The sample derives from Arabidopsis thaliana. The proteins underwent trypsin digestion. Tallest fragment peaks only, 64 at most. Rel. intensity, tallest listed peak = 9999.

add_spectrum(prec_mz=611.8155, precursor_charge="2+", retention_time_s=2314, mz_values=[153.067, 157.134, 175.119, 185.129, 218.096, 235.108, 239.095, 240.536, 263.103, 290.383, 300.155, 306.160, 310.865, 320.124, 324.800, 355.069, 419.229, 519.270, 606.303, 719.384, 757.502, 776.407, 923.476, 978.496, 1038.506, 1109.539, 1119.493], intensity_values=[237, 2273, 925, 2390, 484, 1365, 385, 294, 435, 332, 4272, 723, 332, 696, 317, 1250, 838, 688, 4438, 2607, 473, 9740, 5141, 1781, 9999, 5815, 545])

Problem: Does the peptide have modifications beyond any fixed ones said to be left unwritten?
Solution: No, there is none to report.

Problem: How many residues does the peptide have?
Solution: A total of 11 residues.

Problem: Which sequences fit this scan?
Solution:
1) IADFGLSNVMR (prob. 99%)

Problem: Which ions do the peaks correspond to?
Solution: 157.134 a2, 175.119 y1, 185.129 b2, 235.108 int(DF-CO), 263.103 int(DF), 300.155 b3, 306.160 y2, 320.124 int(DFG), 519.270 y4, 606.303 y5, 719.384 y6, 776.407 y7, 923.476 y8, 1038.506 y9, 1109.539 y10